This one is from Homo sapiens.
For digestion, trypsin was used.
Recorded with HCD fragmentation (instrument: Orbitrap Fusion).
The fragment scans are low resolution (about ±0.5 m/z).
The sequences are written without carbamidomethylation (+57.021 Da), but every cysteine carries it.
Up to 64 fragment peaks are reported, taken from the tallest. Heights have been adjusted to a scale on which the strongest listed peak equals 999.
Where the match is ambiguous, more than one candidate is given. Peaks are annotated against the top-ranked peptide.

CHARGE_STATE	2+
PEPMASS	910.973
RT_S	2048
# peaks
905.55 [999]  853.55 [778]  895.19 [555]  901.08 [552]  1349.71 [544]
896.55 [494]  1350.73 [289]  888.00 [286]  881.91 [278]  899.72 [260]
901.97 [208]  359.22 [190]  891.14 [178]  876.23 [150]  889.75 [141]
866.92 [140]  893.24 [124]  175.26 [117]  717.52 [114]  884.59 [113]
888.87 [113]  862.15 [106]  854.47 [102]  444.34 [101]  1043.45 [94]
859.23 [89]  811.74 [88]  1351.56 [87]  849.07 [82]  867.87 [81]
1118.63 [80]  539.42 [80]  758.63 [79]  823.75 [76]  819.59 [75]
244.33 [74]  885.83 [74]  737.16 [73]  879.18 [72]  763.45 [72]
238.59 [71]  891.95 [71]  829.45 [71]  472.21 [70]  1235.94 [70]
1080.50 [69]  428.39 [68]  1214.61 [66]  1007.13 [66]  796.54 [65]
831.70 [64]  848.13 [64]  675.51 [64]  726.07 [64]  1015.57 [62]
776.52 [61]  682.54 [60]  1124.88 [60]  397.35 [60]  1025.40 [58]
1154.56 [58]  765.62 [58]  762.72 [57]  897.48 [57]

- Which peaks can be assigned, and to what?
  175.26 y1; 244.33 b2; 359.22 b3; 444.34 a4; 472.21 b4; 539.42 y5; 675.51 y12^2; 796.54 b7; 853.55 y15^2; 896.55 y8; 1025.40 y9; 1349.71 y12; 1350.73 y12 isotope

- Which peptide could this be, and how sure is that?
  DKDIPVQEEVEPAPVR (confidence 99%)

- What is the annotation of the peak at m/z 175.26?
  The ion observed at m/z 175.26 is y1. It represents the last residue (R), charge 1+.

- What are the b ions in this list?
  b2, b3, b4 and b7.

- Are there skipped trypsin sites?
  1 (after K2).

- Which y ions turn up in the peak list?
  y1, y5, y8, y9, y12 and y15.